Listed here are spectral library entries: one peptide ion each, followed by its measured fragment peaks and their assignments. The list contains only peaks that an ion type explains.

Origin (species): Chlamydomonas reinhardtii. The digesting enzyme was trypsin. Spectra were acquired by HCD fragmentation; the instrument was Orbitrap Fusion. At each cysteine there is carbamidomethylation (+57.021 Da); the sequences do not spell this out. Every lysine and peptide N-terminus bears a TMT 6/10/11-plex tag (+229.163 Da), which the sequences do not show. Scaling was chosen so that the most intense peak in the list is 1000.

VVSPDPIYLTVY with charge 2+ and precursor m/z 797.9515
[136.076:388] = immonium Y
[215.140:43] = int LT
[230.170:105] = whole tag
[249.159:67] = int IY-CO
[277.156:52] = int IY
[301.243:49] = a1
[329.238:41] = b1
[428.305:72] = b2
[515.344:112] = b3
[727.421:881] = b5
[824.478:174] = b6
[909.563:148] = a7
[937.557:1000] = b7
[1072.620:41] = a8
[1100.621:226] = b8
[1213.700:65] = b9
[1296.748:60] = b10-H2O
Confidence: high

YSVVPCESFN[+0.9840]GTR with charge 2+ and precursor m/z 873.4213
[175.119:176] = y1
[230.170:312] = whole tag
[333.189:1000] = y3
[365.240:87] = a1
[393.233:153] = b1
[430.204:68] = y4-H2O
[448.215:156] = y4
[480.267:249] = b2
[551.341:78] = a3
[561.325:74] = b3-H2O
[579.336:522] = b3
[650.409:81] = a4
[678.404:858] = b4
[682.319:118] = y6
[736.261:61] = int PCESFN[+0.9840]
[864.419:127] = prec-H2O++
[1064.526:98] = b7
[1068.443:643] = y9
[1167.508:177] = y10
[1266.579:80] = y11
[1353.613:254] = y12
[1413.661:252] = b10
Confidence: high